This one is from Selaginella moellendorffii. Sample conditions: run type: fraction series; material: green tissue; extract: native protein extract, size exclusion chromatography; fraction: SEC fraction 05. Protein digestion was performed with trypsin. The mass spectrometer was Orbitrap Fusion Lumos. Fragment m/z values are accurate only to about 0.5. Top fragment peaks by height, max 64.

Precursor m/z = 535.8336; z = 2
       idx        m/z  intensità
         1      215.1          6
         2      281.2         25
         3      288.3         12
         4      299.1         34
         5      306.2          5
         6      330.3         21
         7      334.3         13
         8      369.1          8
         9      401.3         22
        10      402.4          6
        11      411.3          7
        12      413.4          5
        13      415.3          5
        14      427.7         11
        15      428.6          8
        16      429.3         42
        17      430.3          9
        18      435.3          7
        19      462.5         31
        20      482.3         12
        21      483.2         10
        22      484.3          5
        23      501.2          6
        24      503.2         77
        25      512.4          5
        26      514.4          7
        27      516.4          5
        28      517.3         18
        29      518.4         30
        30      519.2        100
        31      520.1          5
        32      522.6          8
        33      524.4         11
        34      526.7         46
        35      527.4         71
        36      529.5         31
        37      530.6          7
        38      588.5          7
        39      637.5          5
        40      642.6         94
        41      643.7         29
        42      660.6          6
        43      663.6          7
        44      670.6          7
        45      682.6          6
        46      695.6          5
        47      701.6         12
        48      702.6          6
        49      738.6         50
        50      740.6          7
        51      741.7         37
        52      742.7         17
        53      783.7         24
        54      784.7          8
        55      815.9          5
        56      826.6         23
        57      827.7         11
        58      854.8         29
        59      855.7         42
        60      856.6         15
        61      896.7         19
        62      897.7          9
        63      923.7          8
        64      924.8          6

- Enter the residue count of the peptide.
  9 residues long.

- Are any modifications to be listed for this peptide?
  None.

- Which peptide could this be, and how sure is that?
  TDLVIQLLR (99%)

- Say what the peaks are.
  288.3,y2
330.3,b3
411.3,b4-H2O
429.3,b4
430.3,b4+i
512.4,y4-NH3
524.4,b5-H2O
526.7,parent-H2O²⁺
529.5,y4
530.6,y4+i
642.6,y5
643.7,y5+i
670.6,b6
741.7,y6
742.7,y6+i
783.7,b7
784.7,b7+i
854.8,y7
896.7,b8
897.7,b8+i

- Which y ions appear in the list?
  y2, y4, y5, y6 and y7.

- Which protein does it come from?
  Methionine S-methyltransferase (SELMODRAFT_132291, D8T586), residues 508 to 516 (not unique: other genes encoding it, 1).

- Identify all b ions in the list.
  b3, b4, b6, b7 and b8.